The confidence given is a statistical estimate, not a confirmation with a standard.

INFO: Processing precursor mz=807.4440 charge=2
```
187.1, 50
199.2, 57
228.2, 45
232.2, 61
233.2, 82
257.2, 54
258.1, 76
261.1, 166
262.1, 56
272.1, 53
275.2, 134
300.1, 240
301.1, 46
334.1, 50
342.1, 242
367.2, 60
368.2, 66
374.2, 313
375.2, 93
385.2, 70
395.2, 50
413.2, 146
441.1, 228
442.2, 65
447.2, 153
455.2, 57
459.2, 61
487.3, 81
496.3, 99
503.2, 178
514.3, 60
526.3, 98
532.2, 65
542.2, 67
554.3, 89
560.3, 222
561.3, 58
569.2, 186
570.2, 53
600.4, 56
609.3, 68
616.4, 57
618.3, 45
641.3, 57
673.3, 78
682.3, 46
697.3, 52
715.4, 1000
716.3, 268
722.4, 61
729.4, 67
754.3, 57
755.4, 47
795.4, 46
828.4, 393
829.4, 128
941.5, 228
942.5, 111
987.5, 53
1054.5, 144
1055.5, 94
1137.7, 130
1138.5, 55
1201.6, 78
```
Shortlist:
#1 ADLIM[Oxidation]ILLPDEVQK | confident, 99%
Share of listed intensity explained: 61%; Bonds covered: 11 of 13; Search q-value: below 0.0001; Organism: Trichodesmium erythraeum; Neutral mass: 1612.873 Da; Residues the ladder does not order: A1-D2, Q13-K14
Fragment assignments:
b2: 187.1
y2-H2O: 257.2
y2-NH3: 258.1
a3: 272.1
y2: 275.2
b3: 300.1
y3: 374.2
y3 13C: 375.2
a4: 385.2
b4-H2O: 395.2
b4: 413.2
y4: 503.2
a5: 532.2
b5-H2O: 542.2
b5: 560.3
b5 13C: 561.3
y5-H2O: 600.4
y5: 618.3
b6: 673.3
y6-H2O: 697.3
y6: 715.4
y6 13C: 716.3
y7: 828.4
y7 13C: 829.4
y8: 941.5
y8 13C: 942.5
y9: 1054.5
y9 13C: 1055.5
y10: 1201.6

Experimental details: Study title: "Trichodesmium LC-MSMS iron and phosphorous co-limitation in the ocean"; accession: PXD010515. The sample derives from Trichodesmium erythraeum IMS101. Experimental condition: strain: IMS101. Protein digestion was performed with trypsin. The peptides were measured on Orbitrap Fusion. Expect fragment mass errors of up to 0.5 m/z.